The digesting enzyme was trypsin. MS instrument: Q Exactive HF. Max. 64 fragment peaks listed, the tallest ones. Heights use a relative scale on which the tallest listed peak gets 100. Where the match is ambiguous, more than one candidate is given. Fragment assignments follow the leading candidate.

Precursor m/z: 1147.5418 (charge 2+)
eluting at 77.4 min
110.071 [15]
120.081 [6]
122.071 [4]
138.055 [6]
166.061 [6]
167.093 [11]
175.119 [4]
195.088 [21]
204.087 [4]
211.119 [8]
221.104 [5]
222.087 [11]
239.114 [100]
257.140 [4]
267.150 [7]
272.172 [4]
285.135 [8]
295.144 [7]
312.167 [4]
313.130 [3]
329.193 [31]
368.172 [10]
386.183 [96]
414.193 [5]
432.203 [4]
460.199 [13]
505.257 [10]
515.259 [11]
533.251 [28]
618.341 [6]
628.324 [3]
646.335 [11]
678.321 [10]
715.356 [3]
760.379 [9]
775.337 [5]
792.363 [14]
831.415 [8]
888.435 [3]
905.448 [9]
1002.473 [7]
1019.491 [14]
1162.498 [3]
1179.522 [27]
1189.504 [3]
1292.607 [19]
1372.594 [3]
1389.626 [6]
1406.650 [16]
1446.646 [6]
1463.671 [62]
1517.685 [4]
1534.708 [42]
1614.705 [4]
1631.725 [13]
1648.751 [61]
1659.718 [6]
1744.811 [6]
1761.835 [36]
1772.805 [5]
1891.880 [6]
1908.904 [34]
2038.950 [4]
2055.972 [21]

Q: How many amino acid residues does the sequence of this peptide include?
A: Length: 20 residues.

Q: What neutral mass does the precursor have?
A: Multiplying (m/z − 1.00728) by 2 gives a neutral mass of 2293.069 Da.

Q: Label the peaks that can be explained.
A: y1 (175.119); y2 (272.172); y3 (329.193); y5 (515.259); y6 (678.321); y7 (792.363); y8 (905.448); y9 (1019.491); y10 (1179.522); y11 (1292.607); y12 (1406.650); y13 (1463.671); y14 (1534.708); y15 (1648.751); y16 (1761.835); y17 (1908.904); y18 (2055.972); b2 (239.114); b3 (386.183); b4 (533.251); b5 (646.335); b6 (760.379); b7 (831.415); b8 (888.435); b9 (1002.473); b12 (1389.626); y3-17 (312.167); y7-17 (775.337); y10-17 (1162.498); y13-17 (1446.646); y14-17 (1517.685); y15-17 (1631.725); y16-17 (1744.811); y17-17 (1891.880); y18-17 (2038.950); b2-18 (221.104); b3-18 (368.172); b5-18 (628.324); a2 (211.119); a4 (505.257); a5 (618.341); HF-28 internal (257.140); FF-28 internal (267.150); HF internal (285.135); FF internal (295.144); HFF internal (432.203); imm H (110.071); imm F (120.081)

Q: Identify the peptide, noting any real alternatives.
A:
  THFFLNAGNLC[Carbamidomethyl]NLNYGEGPR 99%

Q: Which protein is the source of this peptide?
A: Sorting and assembly machinery component 50 homolog (Samm50, Q6AXV4), residues 393 to 412.

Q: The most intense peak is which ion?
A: Assignment for m/z 239.114: b2, i.e. the first 2 residues (TH), charge 1+.

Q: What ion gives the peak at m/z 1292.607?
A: At m/z 1292.607: y11, corresponding to the last 11 residues (LCNLNYGEGPR), charge 1+.

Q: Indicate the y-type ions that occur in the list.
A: y1, y2, y3, y5, y6, y7, y8, y9, y10, y11, y12, y13, y14, y15, y16, y17 and y18.